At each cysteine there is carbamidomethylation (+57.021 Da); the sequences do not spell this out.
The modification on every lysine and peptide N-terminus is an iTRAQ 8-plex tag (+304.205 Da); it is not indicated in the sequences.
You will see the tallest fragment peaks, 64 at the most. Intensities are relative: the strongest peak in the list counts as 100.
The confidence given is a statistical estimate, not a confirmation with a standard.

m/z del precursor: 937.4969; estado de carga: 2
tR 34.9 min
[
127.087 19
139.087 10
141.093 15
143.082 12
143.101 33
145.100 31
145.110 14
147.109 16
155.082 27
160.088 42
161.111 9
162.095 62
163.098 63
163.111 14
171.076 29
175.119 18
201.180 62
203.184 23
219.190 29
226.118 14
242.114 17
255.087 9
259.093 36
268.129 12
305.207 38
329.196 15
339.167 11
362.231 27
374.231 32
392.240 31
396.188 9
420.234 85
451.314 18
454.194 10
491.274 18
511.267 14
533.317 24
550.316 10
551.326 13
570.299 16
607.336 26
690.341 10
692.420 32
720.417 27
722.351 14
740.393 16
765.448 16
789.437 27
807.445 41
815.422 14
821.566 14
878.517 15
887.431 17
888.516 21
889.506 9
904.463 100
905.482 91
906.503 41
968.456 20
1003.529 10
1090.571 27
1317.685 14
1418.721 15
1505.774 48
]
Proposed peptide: STGGISVPGPM[+15.9949]GPSGPR
Probability: 0.90
Alternative assignments: nothing close
Matched intensity: 28%; Cleavages seen: 9 of 16; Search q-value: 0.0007; Protein: Collagen alpha-1(I) chain (COL1A1, P02452); Protein positions: 171-187; Stretches of unproven order: T2-G3, P8-M11, G12-S14, G15-P16
Labelled peaks: [(904.463, "y10-64"), (906.503, "b7"), (807.445, "b6"), (692.420, "a5"), (392.240, "b1"), (789.437, "b6-18"), (720.417, "b5"), (607.336, "b4"), (888.516, "b7-18"), (968.456, "y10"), (175.119, "y1"), (570.299, "y6"), (878.517, "a7"), (329.196, "y3"), (1317.685, "y15-64"), (1003.529, "y11-64"), (550.316, "b3")]

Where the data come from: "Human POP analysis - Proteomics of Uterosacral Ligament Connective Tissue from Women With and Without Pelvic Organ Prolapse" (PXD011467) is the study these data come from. The sample under study is from Homo sapiens. Conditions of this sample: material: uterosacral ligament connective tissue. The peptides come from proteins digested with trypsin. The data come from Q Exactive.